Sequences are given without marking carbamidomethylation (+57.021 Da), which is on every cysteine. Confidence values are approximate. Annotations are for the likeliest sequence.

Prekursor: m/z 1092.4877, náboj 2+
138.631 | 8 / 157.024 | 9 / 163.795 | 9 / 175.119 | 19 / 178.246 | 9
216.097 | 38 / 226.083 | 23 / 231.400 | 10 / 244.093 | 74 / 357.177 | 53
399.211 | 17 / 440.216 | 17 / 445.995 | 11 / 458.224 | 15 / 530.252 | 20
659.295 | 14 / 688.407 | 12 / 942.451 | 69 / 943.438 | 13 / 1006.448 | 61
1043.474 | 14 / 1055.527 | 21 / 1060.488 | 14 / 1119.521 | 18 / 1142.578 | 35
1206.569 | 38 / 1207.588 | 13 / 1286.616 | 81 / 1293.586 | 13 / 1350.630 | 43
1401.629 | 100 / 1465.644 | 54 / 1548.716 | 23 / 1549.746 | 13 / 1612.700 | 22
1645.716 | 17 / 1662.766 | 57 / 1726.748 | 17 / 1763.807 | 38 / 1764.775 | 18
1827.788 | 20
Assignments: y1 = 175.119; y3 = 399.211; y4 = 530.252; y5 = 659.295; y8 = 1006.448; y9 = 1119.521; y10 = 1206.569; y11 = 1293.586; y12 = 1350.630; y13 = 1465.644; y14 = 1612.700; y15 = 1726.748; y16 = 1827.788; b2 = 244.093; b3 = 357.177; b4 = 458.224; y8-CH4SO = 942.451; y9-CH4SO = 1055.527; y12-CH4SO = 1286.616; y14-CH4SO = 1548.716; y16-CH4SO = 1763.807; b2-H2O = 226.083; b4-H2O = 440.216; a2 = 216.097; p-CH4SO(2+) = 1060.488
Ranked matches:
1) NELTNFDGSSISLM(ox)EMSHR (prob. 99%)
Modified residues: oxidation on M14
Formula: C89H142N26O34S2
Monoisotopic mass: 2182.9623 Da
Precursor error: -0.7 ppm
Explained intensity: 70%
Protein match: Phosphoserine aminotransferase (LOC113500574, A0A7E5W997)
Protein positions: 24-42
Taxon: Trichoplusia ni
Residues the ladder does not order: N1-E2, S12-M14, S17-H18

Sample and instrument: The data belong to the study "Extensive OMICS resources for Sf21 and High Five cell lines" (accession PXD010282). Organisms in this study: Spodoptera frugiperda and Trichoplusia ni. Experimental condition: strain: High Five; material: cells; extract: tryptic peptides, high pH reversed-phase prefractionated; method: MaxQuant Andromeda peak list, HCD FTMS. Digestion protease: trypsin. Where isotope peaks gave a fragment's charge, it was converted to its singly charged m/z.